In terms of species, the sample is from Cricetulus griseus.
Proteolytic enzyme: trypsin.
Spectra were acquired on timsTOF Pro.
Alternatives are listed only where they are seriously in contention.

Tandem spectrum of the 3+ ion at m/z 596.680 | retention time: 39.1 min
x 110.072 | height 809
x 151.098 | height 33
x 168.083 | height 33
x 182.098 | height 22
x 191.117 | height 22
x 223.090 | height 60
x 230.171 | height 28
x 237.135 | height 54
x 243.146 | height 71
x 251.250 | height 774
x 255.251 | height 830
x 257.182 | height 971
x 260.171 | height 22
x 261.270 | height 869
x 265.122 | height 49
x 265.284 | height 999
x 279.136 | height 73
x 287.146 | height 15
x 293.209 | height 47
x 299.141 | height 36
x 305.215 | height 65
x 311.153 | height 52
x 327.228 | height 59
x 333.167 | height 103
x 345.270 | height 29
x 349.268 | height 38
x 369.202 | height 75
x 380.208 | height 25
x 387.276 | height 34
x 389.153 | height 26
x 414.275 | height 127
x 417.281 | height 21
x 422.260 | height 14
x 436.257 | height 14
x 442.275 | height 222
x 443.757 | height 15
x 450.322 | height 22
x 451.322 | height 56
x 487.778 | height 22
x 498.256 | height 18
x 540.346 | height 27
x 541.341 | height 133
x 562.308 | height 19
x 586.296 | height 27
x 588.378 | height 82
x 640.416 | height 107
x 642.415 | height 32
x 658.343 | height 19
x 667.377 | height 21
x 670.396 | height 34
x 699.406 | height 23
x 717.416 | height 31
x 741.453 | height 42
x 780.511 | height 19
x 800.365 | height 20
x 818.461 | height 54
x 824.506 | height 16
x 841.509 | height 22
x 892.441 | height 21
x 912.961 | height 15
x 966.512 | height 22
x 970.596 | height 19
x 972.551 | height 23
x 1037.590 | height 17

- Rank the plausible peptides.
  (tmtpro)-HVVTTQTEHK(tmtpro) (0.99)

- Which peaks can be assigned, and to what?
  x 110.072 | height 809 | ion immonium H
x 151.098 | height 33 | ion ?
x 168.083 | height 33 | ion ?
x 182.098 | height 22 | ion ?
x 191.117 | height 22 | ion ?
x 223.090 | height 60 | ion ?
x 230.171 | height 28 | ion ?
x 237.135 | height 54 | ion ?
x 243.146 | height 71 | ion ?
x 251.250 | height 774 | ion ?
x 255.251 | height 830 | ion ?
x 257.182 | height 971 | ion ?
x 260.171 | height 22 | ion ?
x 261.270 | height 869 | ion ?
x 265.122 | height 49 | ion ?
x 265.284 | height 999 | ion ?
x 279.136 | height 73 | ion ?
x 287.146 | height 15 | ion ?
x 293.209 | height 47 | ion ?
x 299.141 | height 36 | ion ?
x 305.215 | height 65 | ion whole tag
x 311.153 | height 52 | ion ?
x 327.228 | height 59 | ion ?
x 333.167 | height 103 | ion ?
x 345.270 | height 29 | ion ?
x 349.268 | height 38 | ion ?
x 369.202 | height 75 | ion ?
x 380.208 | height 25 | ion ?
x 387.276 | height 34 | ion ?
x 389.153 | height 26 | ion ?
x 414.275 | height 127 | ion a1
x 417.281 | height 21 | ion ?
x 422.260 | height 14 | ion ?
x 436.257 | height 14 | ion ?
x 442.275 | height 222 | ion b1
x 443.757 | height 15 | ion ?
x 450.322 | height 22 | ion ?
x 451.322 | height 56 | ion y1
x 487.778 | height 22 | ion ?
x 498.256 | height 18 | ion ?
x 540.346 | height 27 | ion ?
x 541.341 | height 133 | ion b2
x 562.308 | height 19 | ion ?
x 586.296 | height 27 | ion ?
x 588.378 | height 82 | ion y2
x 640.416 | height 107 | ion b3
x 642.415 | height 32 | ion ?
x 658.343 | height 19 | ion ?
x 667.377 | height 21 | ion ?
x 670.396 | height 34 | ion ?
x 699.406 | height 23 | ion y3-H2O
x 717.416 | height 31 | ion y3
x 741.453 | height 42 | ion b4
x 780.511 | height 19 | ion ?
x 800.365 | height 20 | ion ?
x 818.461 | height 54 | ion y4
x 824.506 | height 16 | ion b5-H2O
x 841.509 | height 22 | ion ?
x 892.441 | height 21 | ion ?
x 912.961 | height 15 | ion ?
x 966.512 | height 22 | ion ?
x 970.596 | height 19 | ion ?
x 972.551 | height 23 | ion ?
x 1037.590 | height 17 | ion ?

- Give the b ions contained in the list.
  b1, b2, b3 and b4.

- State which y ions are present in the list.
  y1, y2, y3 and y4.

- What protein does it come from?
  Cysteine desulfurase (Nfs1, A0A8C2LAY9), residues 147 to 156; the same sequence is also encoded elsewhere (other genes: 1).

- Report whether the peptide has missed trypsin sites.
  No site was missed.